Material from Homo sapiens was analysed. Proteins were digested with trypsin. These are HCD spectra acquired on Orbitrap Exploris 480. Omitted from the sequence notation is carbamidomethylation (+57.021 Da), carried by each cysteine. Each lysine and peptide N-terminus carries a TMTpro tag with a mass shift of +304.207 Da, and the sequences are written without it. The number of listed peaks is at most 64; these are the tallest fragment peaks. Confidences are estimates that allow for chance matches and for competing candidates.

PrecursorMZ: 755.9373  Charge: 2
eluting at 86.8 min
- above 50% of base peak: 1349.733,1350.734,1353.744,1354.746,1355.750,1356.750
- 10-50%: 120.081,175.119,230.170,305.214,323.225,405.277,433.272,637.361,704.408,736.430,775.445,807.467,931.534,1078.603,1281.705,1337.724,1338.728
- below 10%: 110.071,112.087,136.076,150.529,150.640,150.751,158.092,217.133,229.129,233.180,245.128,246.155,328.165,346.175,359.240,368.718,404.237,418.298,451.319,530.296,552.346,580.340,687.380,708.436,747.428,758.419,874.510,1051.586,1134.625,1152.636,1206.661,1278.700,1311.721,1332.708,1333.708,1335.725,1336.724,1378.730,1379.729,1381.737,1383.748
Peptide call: QFGVAPFTIAR (firm, 99%)
PTMs: only the fixed ones | Chemical formula: C65[13C]7H112N16[15N]2O17 | Calculated monoisotopic mass: 1509.8628 Da | Share of listed intensity explained: 36% | Bond coverage: 9 of 10 | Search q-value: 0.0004 | Order not shown by the fragments: P6-F7
Peaks accounted for:
* 175.119 = y_1
* 246.155 = y_2
* 359.240 = y_3
* 704.408 = y_6
* 775.445 = y_7
* 874.510 = y_8
* 931.534 = y_9
* 1078.603 = y_10
* 433.272 = b_1
* 580.340 = b_2
* 637.361 = b_3
* 736.430 = b_4
* 807.467 = b_5
* 1051.586 = b_7
* 1152.636 = b_8
* 158.092 = y_1-NH3
* 229.129 = y_2-NH3
* 687.380 = y_6-NH3
* 758.419 = y_7-NH3
* 1134.625 = b_8-H2O
* 405.277 = a_1
* 552.346 = a_2
* 708.436 = a_4
* 747.428 = prec-NH3(2+)
* 328.165 = int(PFT-H2O)
* 346.175 = int(PFT)
* 530.296 = int(PFTIA)
* 112.087 = imm(R-NH3)
* 120.081 = imm(F)
* 305.214 = whole tag